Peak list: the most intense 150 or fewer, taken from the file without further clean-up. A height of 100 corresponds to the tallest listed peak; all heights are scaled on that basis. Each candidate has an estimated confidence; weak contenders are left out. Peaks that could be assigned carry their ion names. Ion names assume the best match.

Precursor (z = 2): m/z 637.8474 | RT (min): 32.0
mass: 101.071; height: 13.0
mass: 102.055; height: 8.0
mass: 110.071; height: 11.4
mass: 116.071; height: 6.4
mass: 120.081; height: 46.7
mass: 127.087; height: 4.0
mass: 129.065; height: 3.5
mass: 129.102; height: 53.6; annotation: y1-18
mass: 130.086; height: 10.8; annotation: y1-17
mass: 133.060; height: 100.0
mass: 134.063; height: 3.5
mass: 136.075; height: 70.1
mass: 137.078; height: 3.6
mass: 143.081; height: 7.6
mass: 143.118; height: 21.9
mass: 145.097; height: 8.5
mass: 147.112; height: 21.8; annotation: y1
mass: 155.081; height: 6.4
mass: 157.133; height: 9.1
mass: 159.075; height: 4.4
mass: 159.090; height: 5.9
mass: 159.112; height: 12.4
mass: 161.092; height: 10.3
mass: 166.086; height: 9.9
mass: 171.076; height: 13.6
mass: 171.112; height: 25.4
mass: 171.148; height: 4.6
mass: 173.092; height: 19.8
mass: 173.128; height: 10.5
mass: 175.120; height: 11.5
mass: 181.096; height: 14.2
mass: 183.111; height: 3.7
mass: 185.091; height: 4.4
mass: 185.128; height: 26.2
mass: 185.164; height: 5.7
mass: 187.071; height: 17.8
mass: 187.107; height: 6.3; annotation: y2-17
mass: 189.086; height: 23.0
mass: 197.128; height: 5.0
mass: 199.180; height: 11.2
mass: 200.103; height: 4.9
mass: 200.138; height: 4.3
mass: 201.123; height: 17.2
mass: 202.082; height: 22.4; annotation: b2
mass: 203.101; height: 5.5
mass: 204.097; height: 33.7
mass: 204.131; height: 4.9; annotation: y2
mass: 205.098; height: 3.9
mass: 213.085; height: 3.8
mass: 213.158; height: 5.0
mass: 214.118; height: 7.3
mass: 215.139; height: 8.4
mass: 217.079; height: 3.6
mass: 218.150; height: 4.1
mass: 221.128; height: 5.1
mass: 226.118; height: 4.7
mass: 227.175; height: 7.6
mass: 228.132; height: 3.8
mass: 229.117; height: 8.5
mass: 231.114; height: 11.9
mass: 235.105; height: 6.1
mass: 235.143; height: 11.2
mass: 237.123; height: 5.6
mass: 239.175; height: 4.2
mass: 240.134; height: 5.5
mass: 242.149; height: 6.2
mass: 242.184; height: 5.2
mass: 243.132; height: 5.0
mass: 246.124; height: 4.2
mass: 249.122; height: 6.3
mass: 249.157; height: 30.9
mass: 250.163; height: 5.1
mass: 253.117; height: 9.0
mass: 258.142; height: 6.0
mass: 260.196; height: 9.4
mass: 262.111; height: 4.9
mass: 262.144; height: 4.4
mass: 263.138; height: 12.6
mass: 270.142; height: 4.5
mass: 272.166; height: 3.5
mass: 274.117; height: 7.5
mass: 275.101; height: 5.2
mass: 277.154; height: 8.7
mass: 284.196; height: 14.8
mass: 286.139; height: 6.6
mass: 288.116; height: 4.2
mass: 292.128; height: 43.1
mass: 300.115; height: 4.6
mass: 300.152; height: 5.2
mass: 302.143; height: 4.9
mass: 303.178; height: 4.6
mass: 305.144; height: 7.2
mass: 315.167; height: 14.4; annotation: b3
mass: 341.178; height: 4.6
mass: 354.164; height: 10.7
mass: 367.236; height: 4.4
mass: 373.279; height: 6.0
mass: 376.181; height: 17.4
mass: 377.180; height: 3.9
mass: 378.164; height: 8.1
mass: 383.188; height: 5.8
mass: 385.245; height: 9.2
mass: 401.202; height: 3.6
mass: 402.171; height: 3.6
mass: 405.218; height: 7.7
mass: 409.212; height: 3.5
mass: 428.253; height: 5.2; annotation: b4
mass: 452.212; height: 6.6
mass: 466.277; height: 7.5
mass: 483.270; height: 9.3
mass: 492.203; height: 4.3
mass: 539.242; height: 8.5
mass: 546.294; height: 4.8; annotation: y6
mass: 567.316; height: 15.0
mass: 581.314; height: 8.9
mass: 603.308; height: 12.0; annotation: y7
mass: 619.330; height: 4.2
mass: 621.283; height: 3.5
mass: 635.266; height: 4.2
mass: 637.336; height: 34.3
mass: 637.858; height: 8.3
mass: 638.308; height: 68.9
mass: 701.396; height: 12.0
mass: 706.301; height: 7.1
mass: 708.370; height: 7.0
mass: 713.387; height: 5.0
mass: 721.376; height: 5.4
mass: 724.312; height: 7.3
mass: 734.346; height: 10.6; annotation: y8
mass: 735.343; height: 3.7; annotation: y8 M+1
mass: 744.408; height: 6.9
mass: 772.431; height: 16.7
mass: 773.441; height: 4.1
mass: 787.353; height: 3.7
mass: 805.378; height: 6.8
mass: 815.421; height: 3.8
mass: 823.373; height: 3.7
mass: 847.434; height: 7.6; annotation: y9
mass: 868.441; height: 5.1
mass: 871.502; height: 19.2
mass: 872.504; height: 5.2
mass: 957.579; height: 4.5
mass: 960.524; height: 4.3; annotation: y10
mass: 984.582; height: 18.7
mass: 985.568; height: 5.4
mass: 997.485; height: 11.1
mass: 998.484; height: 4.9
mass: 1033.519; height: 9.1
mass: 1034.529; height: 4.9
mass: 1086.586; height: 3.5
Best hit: SNILLMGPTGSGK
Confidence: strong, 90%
Other candidates: n/a
Calculated mass: 1273.6700 Da | Precursor error: +8.0 ppm | Intensity explained: 11% | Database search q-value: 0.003 | Order taken from the database: S1-N2, P8-S11

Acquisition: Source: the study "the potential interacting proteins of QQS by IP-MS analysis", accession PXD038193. Taxonomy: Arabidopsis thaliana. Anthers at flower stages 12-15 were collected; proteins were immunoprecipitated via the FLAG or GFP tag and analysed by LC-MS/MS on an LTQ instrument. Sample conditions: material: anthers; time: flower stage 12-15; genotype: wild type; extract: anti-FLAG immunoprecipitation. Digest: trypsin. The measurements used LTQ as the mass spectrometer and HCD for fragmentation.